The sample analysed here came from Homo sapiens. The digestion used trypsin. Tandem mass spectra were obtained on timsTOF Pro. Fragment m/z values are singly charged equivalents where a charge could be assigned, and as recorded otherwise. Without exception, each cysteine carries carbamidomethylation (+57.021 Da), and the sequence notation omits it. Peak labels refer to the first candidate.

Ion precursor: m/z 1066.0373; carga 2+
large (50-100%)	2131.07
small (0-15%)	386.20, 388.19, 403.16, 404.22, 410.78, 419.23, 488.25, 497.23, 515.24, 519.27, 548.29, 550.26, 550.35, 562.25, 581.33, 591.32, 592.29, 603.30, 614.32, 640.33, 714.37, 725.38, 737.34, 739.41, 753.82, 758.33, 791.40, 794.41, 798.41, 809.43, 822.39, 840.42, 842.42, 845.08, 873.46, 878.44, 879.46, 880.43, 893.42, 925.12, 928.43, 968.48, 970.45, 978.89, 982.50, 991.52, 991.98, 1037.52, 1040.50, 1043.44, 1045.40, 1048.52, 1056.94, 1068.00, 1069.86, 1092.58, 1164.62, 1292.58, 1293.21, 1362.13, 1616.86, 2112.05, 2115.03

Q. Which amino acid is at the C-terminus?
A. It is lysine (K).

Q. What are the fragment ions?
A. 419.23: y4, 550.26: y5, 791.40: y7, 878.44: y8, 991.52: y9, 1092.58: y10, 1616.86: y15, 515.24: b5, 725.38: b7, 840.42: b8, 968.48: b9, 497.23: b5-H2O, 822.39: b8-H2O, 2131.07: prec

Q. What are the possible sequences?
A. LGTDQPLDQATISLQMGTNK (99%)